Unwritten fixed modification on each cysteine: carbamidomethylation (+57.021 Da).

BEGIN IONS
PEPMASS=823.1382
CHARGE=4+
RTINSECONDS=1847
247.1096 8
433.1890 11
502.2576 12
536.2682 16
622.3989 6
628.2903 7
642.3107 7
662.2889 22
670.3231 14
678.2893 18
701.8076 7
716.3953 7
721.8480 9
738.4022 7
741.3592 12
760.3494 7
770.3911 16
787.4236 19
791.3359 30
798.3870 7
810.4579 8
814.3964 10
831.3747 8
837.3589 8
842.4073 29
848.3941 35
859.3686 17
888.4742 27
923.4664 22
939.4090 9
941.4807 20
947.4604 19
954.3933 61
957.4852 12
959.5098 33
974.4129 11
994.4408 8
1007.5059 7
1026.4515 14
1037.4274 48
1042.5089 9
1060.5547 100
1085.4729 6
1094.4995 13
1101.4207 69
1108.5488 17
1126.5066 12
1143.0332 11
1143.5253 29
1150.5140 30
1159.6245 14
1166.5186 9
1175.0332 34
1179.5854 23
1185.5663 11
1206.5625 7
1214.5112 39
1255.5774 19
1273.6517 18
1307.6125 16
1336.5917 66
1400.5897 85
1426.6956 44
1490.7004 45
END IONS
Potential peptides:
1. VGHVNYATVPSICYTHPEVAM[Oxidation]VGLSEDEAK (prob. 90%)
Mods: oxidation on M21
Share of listed intensity explained: 30%
Bond coverage: 11 of 29
From protein: Dihydrolipoyl dehydrogenase (PPAR00522_LOCUS5763, A0A6U0UY25)
Location: 376-405
Neutral mass: 3288.524 Da
Order taken from the database: V1-Y6, S11-I12, C13-H16, P17-A20, G23-L24, S25-K30
Peak labels: 670.3231 (b6), 678.2893 (y6), 741.3592 (b7), 831.3747 (y8-NH3), 842.4073 (b8), 848.3941 (y8), 923.4664 (b9-H2O), 941.4807 (b9), 947.4604 (y9), 1026.4515 (y18^2+), 1094.4995 (y10), 1108.5488 (b11-NH3), 1126.5066 (y20^2+), 1143.0332 (y21-CH4SO^2+), 1143.5253 (y21-CH4SO^2+ iso1), 1166.5186 (y21-NH3^2+), 1175.0332 (y21^2+), 1426.6956 (y14-CH4SO), 1490.7004 (y14)
Likely also present: ATAENVTATGLDDIVR, 2+, precursor 823.42. Ions: 787.4236 (y7), 888.4742 (y8), 959.5098 (y9), 1060.5547 (y10), 1159.6245 (y11)

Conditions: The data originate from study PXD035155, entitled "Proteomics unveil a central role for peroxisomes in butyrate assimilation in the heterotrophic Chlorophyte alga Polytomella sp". The sample was sourced from Polytomella sp. SAG 198.80. Conditions of this sample: strain: SAG 198.80; material: cells; medium: HAP medium with acetate (1 gC/L); time: exponential growth phase. Proteins were cut into peptides with trypsin. Instrument used: Q Exactive HF.